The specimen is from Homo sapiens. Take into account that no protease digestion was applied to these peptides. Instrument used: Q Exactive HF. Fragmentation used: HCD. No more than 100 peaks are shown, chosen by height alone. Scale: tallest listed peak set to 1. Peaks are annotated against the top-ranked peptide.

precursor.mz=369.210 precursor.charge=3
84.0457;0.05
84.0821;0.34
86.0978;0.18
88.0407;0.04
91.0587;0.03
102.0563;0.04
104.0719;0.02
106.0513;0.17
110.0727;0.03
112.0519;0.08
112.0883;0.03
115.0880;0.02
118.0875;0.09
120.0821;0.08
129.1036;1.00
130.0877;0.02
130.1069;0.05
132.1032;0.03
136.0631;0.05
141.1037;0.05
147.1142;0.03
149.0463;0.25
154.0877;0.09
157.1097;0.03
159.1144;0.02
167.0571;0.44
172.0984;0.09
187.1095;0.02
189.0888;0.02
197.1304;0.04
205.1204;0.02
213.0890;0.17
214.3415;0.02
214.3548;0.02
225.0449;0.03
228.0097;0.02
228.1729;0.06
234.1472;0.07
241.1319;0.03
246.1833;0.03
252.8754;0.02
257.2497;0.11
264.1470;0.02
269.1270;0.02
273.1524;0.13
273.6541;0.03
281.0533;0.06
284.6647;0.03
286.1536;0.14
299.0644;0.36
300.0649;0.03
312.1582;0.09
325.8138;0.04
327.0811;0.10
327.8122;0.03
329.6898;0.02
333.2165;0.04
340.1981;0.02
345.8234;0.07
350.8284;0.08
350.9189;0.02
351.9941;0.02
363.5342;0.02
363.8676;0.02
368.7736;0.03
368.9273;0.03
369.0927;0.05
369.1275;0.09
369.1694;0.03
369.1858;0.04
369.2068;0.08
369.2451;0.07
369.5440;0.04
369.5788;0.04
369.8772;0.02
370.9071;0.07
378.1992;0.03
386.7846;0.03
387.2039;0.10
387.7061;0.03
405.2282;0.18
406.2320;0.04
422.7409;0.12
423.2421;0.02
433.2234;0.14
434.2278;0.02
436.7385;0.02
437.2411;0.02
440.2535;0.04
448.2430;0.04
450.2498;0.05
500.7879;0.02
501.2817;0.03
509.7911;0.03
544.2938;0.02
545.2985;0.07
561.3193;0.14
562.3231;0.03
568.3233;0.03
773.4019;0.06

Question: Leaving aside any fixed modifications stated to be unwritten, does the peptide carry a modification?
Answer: No modification to report.

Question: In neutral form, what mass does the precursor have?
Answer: 1104.608 Da, from (m/z − 1.00728) × 3.

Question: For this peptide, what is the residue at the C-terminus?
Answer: Residue: serine (S).

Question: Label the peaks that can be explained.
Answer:
84.05 → immonium E-H2O
84.08 → immonium K-NH3
88.04 → y1-H2O
102.06 → immonium E
106.05 → y1
112.09 → immonium R-NH3
120.08 → immonium F
234.15 → y2
264.15 → y5-H2O++
269.13 → b2-NH3
273.15 → y5++
273.65 → y5++ isotope
286.15 → b2
312.16 → internal PDV
329.69 → b5++
333.22 → y3
363.53 → parent-NH3+++
363.87 → parent-NH3+++ isotope
369.21 → parent+++
369.54 → parent+++ isotope
369.88 → parent+++ 2nd isotope
378.20 → b6-H2O++
387.20 → b6++
387.71 → b6++ isotope
405.23 → a3
406.23 → a3 isotope
433.22 → b3
434.23 → b3 isotope
436.74 → b7++
437.24 → b7++ isotope
440.25 → internal KPDV
448.24 → y4
500.79 → b8++
544.29 → b4-NH3
545.30 → y5
561.32 → b4
562.32 → b4 isotope
773.40 → b6

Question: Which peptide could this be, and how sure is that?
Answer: REFKPDVKS [secure, 99%]

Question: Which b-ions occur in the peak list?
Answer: b2, b3, b4, b5, b6, b7 and b8.

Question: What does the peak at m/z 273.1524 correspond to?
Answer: What appears at m/z 273.1524 is y5++, namely the last 5 residues (PDVKS), charge 2+.